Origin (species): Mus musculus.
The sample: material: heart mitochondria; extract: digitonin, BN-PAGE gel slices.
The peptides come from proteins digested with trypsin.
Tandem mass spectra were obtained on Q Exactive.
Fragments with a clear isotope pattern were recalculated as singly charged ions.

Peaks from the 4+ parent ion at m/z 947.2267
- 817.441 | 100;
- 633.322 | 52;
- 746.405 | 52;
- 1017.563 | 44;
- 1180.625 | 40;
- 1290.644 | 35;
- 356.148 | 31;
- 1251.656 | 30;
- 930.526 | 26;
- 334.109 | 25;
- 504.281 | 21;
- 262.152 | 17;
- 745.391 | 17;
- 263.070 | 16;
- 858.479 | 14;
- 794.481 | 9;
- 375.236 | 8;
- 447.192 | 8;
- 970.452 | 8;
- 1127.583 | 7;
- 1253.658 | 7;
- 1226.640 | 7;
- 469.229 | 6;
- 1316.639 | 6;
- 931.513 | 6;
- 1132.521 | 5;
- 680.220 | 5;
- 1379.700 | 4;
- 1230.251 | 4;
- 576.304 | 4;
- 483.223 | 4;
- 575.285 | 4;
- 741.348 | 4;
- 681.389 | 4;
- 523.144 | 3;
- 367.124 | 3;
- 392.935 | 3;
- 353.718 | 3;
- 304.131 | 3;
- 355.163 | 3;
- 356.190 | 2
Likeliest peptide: KM[Oxidation]GELGLLAM[Oxidation]DVPEELSGAGLDYLAYSIALEEISR (prob. 0.90)
Modifications: oxidation on M2 and oxidation on M10 | Chemical formula: C166H269N39O57S2 | Calculated monoisotopic mass: 3784.8791 Da | Precursor error: -0.4 ppm | Explained intensity: 88% | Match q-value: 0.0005 | From protein: Short-chain specific acyl-CoA dehydrogenase, mitochondrial (Acads, Q07417) | Taxon: Mus musculus | Neutral mass: 3784.878 Da
Fragment annotation:
  262.152 y2 +SR
  375.236 y3 +I
  504.281 y4 +E
  633.322 y5 +E
  746.405 y6 +L
  817.441 y7 +A
  930.526 y8 +I
  1017.563 y9 +S
  1180.625 y10 +Y
  1251.656 y11 +A
  575.285 b5
  745.391 b7 +GL
  858.479 b8 +L
  1290.644 b12
  681.389 b7-CH4SO
  794.481 b8-CH4SO
  1127.583 b11-CH4SO
  1226.640 b12-CH4SO
  263.070 internal M[Oxidation]D
  334.109 internal M[Oxidation]GE
  356.148 internal PEE
  447.192 internal M[Oxidation]GEL
  469.229 internal PEEL